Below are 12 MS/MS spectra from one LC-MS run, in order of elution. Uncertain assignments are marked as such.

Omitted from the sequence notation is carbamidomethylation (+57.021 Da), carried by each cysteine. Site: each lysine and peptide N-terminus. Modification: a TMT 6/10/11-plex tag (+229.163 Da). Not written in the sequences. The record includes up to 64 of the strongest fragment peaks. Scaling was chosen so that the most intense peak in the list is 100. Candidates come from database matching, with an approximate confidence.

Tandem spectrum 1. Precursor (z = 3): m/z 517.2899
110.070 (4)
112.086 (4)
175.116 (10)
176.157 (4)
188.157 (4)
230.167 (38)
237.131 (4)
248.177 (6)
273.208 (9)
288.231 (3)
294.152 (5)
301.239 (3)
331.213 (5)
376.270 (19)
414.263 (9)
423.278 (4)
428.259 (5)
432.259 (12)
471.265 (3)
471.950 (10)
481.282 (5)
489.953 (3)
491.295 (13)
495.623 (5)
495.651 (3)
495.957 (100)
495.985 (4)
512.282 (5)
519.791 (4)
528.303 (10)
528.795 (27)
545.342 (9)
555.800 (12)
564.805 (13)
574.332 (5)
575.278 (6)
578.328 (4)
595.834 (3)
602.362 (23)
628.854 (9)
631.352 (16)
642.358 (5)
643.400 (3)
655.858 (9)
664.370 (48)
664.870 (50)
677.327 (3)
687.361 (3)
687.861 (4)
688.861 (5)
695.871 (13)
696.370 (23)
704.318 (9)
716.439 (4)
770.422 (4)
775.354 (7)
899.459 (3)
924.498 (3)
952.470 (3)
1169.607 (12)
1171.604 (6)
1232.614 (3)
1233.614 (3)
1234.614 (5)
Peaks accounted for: y1 +K 376.270 | y2 +D 491.295 | b1 +T 331.213 | b2 +T 432.259 | b3 +L 545.342 | b4 +G 602.362 | b6++ +PR 428.259 | y3-CH4SO 574.332 | y4-CH4SO 631.352 | prec-CH4SO+++ 495.957 | imm(R-NH3) 112.086 | cleaved tag 230.167
ID: TTLGPRGM[Oxidation]DK
Assignment confidence: 0.90

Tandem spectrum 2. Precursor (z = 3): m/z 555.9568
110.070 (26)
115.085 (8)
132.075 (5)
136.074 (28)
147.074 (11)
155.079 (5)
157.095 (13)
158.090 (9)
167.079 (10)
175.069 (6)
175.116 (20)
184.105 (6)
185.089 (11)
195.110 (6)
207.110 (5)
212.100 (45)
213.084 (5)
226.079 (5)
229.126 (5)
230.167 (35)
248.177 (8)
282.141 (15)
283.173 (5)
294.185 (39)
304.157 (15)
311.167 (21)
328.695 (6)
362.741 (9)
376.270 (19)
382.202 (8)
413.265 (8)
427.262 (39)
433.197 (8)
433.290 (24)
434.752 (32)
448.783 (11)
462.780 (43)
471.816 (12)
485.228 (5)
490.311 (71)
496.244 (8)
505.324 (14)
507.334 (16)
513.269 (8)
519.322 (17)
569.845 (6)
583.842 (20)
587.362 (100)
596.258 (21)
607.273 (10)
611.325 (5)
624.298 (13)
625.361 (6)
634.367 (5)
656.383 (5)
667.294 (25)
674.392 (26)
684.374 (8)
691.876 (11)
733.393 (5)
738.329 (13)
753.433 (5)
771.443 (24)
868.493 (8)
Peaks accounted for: no assignments
ID: none found

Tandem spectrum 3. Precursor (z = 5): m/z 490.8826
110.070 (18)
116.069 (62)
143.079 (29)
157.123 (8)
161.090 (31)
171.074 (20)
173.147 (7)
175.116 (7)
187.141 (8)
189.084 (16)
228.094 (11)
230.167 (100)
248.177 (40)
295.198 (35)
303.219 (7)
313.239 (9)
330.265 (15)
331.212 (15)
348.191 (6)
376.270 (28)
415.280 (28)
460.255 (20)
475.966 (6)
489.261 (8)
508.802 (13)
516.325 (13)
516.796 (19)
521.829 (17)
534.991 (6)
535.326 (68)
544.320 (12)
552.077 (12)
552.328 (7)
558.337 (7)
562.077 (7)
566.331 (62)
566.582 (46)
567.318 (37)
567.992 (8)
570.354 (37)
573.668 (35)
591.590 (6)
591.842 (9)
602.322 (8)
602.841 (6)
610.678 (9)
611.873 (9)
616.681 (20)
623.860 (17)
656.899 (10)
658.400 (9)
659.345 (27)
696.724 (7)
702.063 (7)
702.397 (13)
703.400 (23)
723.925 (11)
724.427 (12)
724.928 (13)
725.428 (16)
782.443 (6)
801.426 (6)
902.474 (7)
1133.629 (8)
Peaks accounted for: no assignments
ID: unassigned

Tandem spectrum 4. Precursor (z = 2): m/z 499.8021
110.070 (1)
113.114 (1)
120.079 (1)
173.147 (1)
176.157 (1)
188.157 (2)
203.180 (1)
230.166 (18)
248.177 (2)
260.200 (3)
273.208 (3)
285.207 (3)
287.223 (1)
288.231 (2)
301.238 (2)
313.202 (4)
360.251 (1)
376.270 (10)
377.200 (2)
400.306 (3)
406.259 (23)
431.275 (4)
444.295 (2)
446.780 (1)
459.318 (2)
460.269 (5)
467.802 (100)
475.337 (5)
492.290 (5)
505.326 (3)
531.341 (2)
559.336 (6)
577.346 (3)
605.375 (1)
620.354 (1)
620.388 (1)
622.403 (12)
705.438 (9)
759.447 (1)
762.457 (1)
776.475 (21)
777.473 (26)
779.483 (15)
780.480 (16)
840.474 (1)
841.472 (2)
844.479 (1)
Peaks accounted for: no assignments
ID: not identified

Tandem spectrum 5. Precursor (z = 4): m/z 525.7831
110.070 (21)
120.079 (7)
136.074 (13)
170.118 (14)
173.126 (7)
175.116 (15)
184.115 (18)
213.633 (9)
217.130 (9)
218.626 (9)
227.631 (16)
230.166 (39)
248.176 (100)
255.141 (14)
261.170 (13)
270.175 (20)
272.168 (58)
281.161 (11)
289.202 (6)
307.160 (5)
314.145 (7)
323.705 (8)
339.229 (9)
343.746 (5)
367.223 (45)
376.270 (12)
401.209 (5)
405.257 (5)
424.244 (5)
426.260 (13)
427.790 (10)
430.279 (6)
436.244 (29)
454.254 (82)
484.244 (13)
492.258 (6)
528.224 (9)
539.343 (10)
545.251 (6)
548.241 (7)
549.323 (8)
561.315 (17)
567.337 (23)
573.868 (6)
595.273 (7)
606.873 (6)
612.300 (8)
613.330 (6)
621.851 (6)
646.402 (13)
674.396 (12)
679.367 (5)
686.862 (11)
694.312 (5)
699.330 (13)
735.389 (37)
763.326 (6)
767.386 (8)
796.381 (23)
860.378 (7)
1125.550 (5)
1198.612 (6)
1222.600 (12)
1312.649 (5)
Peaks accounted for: no assignments
ID: no peptide assigned

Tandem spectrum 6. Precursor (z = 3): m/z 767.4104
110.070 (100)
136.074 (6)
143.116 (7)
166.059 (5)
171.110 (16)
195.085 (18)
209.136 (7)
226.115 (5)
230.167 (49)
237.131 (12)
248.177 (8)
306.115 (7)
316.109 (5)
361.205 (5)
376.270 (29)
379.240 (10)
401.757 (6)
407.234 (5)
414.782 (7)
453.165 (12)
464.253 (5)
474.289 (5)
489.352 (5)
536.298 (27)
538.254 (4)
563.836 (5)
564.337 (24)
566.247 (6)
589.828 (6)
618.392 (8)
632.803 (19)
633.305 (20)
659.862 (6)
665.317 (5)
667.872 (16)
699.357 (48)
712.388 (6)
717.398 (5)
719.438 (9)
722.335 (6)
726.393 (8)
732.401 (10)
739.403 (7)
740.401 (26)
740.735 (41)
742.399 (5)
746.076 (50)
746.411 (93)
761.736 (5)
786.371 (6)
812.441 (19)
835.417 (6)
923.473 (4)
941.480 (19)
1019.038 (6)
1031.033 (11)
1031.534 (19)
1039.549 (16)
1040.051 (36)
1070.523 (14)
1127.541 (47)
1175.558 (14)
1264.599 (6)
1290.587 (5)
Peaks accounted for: y1 +K 376.270 | y2 +L 489.352 | y3 +E 618.392 | y4 +T 719.438 | b1 +M 361.205 | b2 +I 474.289 | b4-NH3 742.399 | prec-CH4SO+++ 746.076 | prec-NH3+++ 761.736 | imm(Y) 136.074 | cleaved tag 230.167 | prec-CH4SO+++ iso1 746.411
ID: MIREYRQM[Oxidation]VETELK
Assignment confidence: 0.90

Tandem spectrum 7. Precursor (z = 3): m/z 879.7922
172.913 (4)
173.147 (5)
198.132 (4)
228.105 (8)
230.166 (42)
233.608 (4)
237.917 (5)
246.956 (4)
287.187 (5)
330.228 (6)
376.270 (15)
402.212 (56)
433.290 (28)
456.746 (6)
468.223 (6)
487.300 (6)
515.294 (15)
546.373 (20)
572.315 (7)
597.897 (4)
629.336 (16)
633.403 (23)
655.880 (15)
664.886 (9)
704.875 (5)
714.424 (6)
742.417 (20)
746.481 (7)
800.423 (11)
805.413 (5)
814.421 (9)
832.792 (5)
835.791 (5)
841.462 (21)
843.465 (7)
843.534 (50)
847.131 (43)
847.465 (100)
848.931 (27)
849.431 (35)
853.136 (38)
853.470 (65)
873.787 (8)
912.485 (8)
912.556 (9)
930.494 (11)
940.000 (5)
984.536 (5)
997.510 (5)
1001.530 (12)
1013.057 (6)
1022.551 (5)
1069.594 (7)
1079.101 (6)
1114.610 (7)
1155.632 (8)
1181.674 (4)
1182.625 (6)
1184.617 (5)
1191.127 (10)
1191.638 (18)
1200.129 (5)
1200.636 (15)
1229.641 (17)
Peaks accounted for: no assignments
ID: none found

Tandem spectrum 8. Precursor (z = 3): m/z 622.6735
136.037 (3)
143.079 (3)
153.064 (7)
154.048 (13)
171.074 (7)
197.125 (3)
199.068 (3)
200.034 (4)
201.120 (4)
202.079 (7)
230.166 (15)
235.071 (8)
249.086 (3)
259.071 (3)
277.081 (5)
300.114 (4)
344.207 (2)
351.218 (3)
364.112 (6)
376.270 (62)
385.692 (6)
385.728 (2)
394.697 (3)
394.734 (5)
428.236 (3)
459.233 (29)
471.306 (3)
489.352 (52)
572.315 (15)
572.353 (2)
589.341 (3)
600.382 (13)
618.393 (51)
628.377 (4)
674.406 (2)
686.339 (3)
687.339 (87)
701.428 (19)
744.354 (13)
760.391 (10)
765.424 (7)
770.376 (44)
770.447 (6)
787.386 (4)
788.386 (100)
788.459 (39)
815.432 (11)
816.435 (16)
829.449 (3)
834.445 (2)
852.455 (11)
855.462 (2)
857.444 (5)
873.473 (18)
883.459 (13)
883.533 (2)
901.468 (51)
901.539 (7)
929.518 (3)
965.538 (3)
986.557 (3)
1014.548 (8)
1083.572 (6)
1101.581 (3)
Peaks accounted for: y1 +K 376.270 | y2 +I 489.352 | y3 +E 618.393 | y4 +M[Oxidation] 765.424 | y5 +S 852.455 | y6 +L 965.538 | b1 +N 344.207 | b2 +D 459.233 | b3 +L 572.315 | b4 +D 687.339 | b5 +T 788.386 | b6 +L 901.468 | b7 +L 1014.548 | b8 +S 1101.581 | y3-H2O 600.382 | y4-CH4SO 701.428 | y5-CH4SO 788.459 | y5-H2O 834.445 | y6-CH4SO 901.539 | b5-H2O 770.376 | b6-H2O 883.459 | b8-H2O 1083.572 | a5 760.391 | a6 873.473 | a7 986.557 | internal-LS 201.120 | internal-SM[Oxidation] 235.071 | internal-M[Oxidation]E-CO 249.086 | internal-M[Oxidation]E-H2O 259.071 | internal-M[Oxidation]E 277.081 | internal-SM[Oxidation]E 364.112 | cleaved tag 230.166
ID: NDLDTLLSM[Oxidation]EIK
Assignment confidence: 0.99

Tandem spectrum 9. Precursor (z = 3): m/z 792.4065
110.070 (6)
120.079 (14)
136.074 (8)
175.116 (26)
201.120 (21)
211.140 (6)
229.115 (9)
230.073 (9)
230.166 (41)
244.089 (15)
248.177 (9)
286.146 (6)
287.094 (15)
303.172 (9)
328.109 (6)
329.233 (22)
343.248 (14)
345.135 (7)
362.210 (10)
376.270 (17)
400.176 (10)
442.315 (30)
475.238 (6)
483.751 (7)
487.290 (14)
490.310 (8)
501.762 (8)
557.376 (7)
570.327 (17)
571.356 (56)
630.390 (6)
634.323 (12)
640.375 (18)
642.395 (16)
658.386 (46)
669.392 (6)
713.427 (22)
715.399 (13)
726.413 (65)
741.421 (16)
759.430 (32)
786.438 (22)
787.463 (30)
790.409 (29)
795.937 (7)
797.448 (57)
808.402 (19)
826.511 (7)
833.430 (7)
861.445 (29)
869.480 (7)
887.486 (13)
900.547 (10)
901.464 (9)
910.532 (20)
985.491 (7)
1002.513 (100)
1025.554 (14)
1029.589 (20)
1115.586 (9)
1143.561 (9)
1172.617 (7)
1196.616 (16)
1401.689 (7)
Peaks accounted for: y1 +R 175.116 | y2 +Q 303.172 | y4 +AL 487.290 | y5 +M[Oxidation] 634.323 | y7 +GV 790.409 | y8 +A 861.445 | b1 +V 329.233 | b2 +I 442.315 | b3 +E 571.356 | b4 +S 658.386 | b5 +T 759.430 | b6 +Q 887.486 | b7 +D 1002.513 | b8 +L 1115.586 | b9 +G 1172.617 | b11 +ND 1401.689 | y2-NH3 286.146 | y5-CH4SO 570.327 | y6-CH4SO 669.392 | y7-CH4SO 726.413 | y8-CH4SO 797.448 | y9-CH4SO 910.532 | y10-CH4SO 1025.554 | y12-CH4SO 1196.616 | b4-H2O 640.375 | b5-H2O 741.421 | b6-H2O 869.480 | b7-NH3 985.491 | a4 630.390 | internal-DL-CO 201.120 | internal-DL 229.115 | internal-ND 230.073 | internal-QD 244.089 | internal-GND 287.094 | internal-TQD 345.135 | internal-DLGN 400.176 | cleaved tag 230.166
ID: VIESTQDLGNDLAGVM[Oxidation]ALQR
Assignment confidence: 0.99

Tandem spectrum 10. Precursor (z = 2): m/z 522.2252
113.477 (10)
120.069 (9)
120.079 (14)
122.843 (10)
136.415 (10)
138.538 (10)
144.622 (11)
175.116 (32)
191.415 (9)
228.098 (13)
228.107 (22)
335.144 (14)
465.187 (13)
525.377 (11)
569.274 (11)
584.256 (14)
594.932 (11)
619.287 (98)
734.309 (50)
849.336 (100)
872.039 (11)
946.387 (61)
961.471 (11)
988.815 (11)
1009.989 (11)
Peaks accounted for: no assignments
ID: unidentified

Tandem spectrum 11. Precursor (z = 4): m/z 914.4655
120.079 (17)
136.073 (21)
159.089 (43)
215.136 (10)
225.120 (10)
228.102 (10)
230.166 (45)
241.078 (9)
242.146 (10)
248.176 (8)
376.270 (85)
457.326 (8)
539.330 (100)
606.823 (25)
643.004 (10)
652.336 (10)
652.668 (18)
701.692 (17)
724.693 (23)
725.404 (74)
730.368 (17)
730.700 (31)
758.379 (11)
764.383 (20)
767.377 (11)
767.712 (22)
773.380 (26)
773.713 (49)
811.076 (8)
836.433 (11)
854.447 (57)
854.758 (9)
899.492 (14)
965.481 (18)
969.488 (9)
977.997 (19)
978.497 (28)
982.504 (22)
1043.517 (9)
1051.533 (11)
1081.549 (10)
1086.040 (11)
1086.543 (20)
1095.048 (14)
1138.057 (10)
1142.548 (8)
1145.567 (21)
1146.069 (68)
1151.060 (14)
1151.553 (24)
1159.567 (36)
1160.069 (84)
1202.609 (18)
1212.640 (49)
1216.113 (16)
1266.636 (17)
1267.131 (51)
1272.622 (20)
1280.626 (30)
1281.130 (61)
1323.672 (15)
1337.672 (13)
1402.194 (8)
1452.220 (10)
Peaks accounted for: y1 +K 376.270 | y2 +Y 539.330 | y3 +W 725.404 | y4 +E 854.447 | y5 +Q 982.504 | b8 1212.640 | b8++ 606.823 | b14++ 977.997 | b14+++ 652.336 | b15++ +F 1051.533 | b16++ +S 1095.048 | b16+++ 730.368 | b17++ +E 1159.567 | b17+++ 773.380 | b18++ +L 1216.113 | b18+++ 811.076 | b19++ +E 1280.626 | y4-H2O 836.433 | y5-NH3 965.481 | b14-NH3++ 969.488 | b16-H2O++ 1086.040 | b16-NH3++ 1086.543 | b17-NH3++ 1151.060 | internal-LQ 242.146 | imm(F) 120.079 | imm(Y) 136.073 | imm(W) 159.089 | cleaved tag 230.166 | b14+++ iso1 652.668 | b16+++ iso1 730.700 | b17+++ iso1 773.713 | b14++ iso1 978.497 | b17-NH3++ iso1 1151.553 | b17++ iso1 1160.069 | b19++ iso1 1281.130
ID: LRPEMLQDLRENTEFSELELQEWYK
Assignment confidence: 0.99

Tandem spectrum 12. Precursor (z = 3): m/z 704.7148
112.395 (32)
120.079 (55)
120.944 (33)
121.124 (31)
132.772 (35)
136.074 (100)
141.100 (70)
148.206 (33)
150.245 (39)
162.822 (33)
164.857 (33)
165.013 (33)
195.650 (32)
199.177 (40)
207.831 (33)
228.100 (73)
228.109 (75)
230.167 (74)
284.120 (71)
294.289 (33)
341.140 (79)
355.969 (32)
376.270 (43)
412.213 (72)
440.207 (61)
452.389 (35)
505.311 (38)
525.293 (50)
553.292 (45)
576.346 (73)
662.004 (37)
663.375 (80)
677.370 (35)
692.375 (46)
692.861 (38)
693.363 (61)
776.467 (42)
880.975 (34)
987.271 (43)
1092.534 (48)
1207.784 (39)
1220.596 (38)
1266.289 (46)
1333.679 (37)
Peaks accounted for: no assignments
ID: unknown

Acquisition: Species: Mus musculus. Recorded for this sample: run type: fraction series; material: striatum; mixed conditions: vehicle + L-dopa and sitagliptin + L-dopa; fraction: fraction 01. Proteins were subjected to digestion with trypsin. Measured on Orbitrap Exploris 240 (HCD).